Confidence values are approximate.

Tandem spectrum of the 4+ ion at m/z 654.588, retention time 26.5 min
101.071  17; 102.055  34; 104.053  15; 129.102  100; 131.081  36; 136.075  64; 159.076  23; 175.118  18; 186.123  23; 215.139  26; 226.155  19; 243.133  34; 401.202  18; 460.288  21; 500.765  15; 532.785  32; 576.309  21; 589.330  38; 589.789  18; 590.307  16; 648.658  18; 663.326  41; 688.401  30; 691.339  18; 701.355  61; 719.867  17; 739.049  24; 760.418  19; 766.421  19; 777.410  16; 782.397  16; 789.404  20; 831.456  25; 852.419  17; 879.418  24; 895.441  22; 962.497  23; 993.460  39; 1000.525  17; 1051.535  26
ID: SAIELPSKSTYIFGKNSTDSNISR
Confidence: almost certain
Modifications: none
Chemical formula: C113H183N31O40
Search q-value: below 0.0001
Protein: Uncharacterized protein (Amuc_0174, B2ULX4)
Protein positions: 195-218
Organism: Akkermansia muciniphila
Order not shown by the fragments: S1-A2, I3-E4, P6-K8, S9-Y11, G14-K15, S17-T18, S20-S23
Peak labels: 102.055 E immonium; 131.081 a2; 136.075 Y immonium; 159.076 b2; 175.118 y1; 186.123 int. GK; 215.139 int. IE-CO; 243.133 int. IE; 401.202 b4; 576.309 y5; 589.789 y11++; 663.326 y12++; 691.339 y6; 701.355 y19+++; 719.867 y13++; 739.049 y20+++; 879.418 y8; 895.441 y16++; 993.460 y9; 1051.535 y19++
Probably co-isolated: NRPSPLTYAMAVDVDGKK (3+), giving 760.418 y7; 766.421 b7; 831.456 y8; 962.497 y9; 1000.525 b9

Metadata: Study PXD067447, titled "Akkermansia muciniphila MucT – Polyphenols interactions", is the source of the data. In terms of species, the sample is from Akkermansia muciniphila ATCC BAA-835. Conditions of this sample: strain: MucT (ATCC BAA-835); material: cells; medium: basal medium; treatment: vehicle control; time: 21 h. Proteins were subjected to digestion with trypsin. Data were collected with HCD fragmentation on Orbitrap Exploris 480.